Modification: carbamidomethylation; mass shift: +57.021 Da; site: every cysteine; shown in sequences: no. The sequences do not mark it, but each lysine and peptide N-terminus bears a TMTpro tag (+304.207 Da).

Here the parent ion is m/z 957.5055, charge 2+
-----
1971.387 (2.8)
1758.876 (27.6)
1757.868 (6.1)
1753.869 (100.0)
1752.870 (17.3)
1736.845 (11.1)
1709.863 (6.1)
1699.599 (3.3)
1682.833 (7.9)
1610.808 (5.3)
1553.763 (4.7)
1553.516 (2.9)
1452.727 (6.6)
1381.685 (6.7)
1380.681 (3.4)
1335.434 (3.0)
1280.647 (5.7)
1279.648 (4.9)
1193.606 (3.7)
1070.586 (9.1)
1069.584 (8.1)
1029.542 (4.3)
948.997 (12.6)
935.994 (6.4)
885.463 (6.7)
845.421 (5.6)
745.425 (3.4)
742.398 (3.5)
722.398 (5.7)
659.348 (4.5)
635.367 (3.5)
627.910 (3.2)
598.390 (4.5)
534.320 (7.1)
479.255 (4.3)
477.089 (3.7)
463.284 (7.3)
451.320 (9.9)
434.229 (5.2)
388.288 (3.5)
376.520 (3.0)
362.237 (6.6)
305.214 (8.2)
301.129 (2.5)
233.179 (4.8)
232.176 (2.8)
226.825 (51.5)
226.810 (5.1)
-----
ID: GTATSYAIWNLQER (confident)
Chemical formula: C79[13C]7H133N21[15N]2O26 | Calculated monoisotopic mass: 1912.9968 Da | Error: -0.2 ppm | Intensity explained: 24% | Cleavages seen: 8 of 13 | Organism: Bdellovibrio bacteriovorus | Neutral mass: 1912.996 Da | Residues the ladder does not order: A7-I8, N10-R14
Fragment annotation: tag ion (305.214), b1 (362.237), b2 (463.284), b3 (534.320), b4 (635.367), y5 (659.348), b5 (722.398), y6 (845.421), b6 (885.463), parent-NH3²⁺ (948.997), y8 (1029.542), b8 (1069.584), b8 M+1 (1070.586), y10 (1279.648), y10 M+1 (1280.647), y11 (1380.681)

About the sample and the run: The sample was prepared from Bdellovibrio bacteriovorus HD100. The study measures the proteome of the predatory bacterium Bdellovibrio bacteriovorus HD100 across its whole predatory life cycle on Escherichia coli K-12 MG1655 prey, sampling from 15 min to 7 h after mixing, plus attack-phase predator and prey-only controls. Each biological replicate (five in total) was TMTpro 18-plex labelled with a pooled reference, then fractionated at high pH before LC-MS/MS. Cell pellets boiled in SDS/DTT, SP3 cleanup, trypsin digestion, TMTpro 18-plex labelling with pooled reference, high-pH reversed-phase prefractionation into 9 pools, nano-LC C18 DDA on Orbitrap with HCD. Recorded for this sample: strain: HD100 and K-12 MG1655; material: cell pellet; genotype: wild type; medium: Ca/HEPES buffer. Enzymatic digestion was performed using trypsin. Instrument = Orbitrap Fusion Lumos.